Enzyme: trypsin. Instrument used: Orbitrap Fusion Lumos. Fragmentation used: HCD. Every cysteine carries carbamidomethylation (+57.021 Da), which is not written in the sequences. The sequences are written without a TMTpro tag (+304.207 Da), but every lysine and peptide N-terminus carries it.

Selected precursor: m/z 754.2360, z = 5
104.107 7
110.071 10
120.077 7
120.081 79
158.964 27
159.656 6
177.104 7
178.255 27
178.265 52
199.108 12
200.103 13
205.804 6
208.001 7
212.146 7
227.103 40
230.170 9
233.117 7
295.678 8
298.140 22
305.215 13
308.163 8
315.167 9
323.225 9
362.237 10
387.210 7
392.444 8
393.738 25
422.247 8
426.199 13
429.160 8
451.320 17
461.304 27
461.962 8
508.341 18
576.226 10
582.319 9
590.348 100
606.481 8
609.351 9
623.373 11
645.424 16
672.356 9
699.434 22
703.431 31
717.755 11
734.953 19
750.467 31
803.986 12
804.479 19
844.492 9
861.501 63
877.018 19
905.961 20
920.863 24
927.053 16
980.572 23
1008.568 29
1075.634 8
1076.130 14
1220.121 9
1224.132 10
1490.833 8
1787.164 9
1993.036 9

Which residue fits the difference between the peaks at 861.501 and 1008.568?
The gap equals 147.067 and corresponds to phenylalanine (F), which has a residue mass of 147.068.

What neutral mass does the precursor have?
(m/z − 1.00728) × 5 = 3766.144 Da.

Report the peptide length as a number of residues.
28 residues.

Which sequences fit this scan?
1. GVEITGFPEAQALGLQVFHAGTALKDGK 0.99

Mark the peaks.
590.348 [b3], 120.081 [imm(F)], 861.501 [b6], 227.103 [int(PE)], 703.431 [b4], 1008.568 [b7], 461.304 [b2], 980.572 [a7], 298.140 [int(PEA)], 699.434 [y8^2], 804.479 [b5], 734.953 [y9^2], 877.018 [y11^2], 508.341 [y2], 451.320 [y1], 1076.130 [y15^2 isotope], 426.199 [int(PEAQ)], 200.103 [int(AQ)], 305.215 [intact tag], 199.108 [int(PE-CO)], 623.373 [y3], 362.237 [b1], 110.071 [imm(H)], 1075.634 [y15^2]